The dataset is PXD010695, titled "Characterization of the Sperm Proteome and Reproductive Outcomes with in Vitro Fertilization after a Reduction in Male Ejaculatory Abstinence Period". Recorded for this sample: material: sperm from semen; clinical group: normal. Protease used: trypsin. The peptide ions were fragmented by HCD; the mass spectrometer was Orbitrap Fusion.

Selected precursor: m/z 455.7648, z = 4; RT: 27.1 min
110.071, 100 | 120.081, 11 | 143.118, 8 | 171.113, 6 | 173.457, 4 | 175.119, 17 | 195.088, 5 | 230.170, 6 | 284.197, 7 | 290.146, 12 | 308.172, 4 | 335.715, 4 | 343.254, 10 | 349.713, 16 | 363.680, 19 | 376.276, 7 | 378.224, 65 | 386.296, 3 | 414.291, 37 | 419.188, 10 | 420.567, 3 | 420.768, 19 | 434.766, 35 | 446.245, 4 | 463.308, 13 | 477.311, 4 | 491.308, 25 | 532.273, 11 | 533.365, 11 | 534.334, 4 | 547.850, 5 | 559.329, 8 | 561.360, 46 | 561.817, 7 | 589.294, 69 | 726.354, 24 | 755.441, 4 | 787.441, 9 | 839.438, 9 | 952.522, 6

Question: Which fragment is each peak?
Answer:
175.12	y1
290.15	y2
419.19	y3
532.27	y4
589.29	y5
726.35	y6
363.68	y6(2+)
839.44	y7
952.52	y8
561.82	y10(2+)
420.57	y11(3+)
343.25	b1
414.29	b2
561.36	b3
349.71	b4(2+)
755.44	b5
378.22	b5(2+)
434.77	b6(2+)
491.31	b7(2+)
547.85	b8(2+)
386.30	a2
533.37	a3
143.12	int. GI-28
171.11	int. GI
195.09	int. HG
284.20	int. GIL
308.17	int. HGI
110.07	H immonium
120.08	F immonium
230.17	cleaved tag

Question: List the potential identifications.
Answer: [+229.1629]-LAFHGILLHGLEDR, 99%

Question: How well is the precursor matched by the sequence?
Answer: Using the theoretical m/z of 455.7650, one obtains an error of -0.4 ppm.

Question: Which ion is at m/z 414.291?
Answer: Peak at m/z 414.291, assigned b2: the first 2 residues (LA), charge 1+.